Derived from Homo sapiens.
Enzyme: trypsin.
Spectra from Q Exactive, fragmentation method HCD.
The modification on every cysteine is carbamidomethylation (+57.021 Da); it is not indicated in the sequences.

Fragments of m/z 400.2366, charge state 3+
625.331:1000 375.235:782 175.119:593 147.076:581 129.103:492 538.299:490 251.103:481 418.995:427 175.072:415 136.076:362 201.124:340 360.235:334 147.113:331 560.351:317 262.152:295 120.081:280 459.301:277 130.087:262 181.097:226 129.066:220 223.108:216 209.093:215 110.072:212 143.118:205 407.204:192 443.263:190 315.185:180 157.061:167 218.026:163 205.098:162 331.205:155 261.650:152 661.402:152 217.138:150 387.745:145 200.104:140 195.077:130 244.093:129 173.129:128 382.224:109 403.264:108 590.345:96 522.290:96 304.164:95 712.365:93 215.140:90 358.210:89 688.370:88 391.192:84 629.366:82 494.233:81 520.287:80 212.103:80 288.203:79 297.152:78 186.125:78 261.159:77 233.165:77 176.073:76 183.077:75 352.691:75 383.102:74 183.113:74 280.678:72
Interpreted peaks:
y1 +R: 175.119
y3 +GK: 360.235
y4 +V: 459.301
y5 +T: 560.351
y5^2: 280.678
y6 +T: 661.402
y6^2: 331.205
y7^2 +L: 387.745
b3 +QPA: 297.152
b5 +QL: 538.299
y8-17^2: 443.263
b2-17: 209.093
b4-18: 407.204
b5-18: 520.287
Shortlist:
1. QPAQLTTVGKR - near certain
PTMs: none
Chemical formula: C51H91N17O16
Monoisotopic mass: 1197.6830 Da
Precursor error: +4.2 ppm
Matched intensity: 24%
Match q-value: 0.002
Organism: Homo sapiens
Termini: one end was not made by the enzyme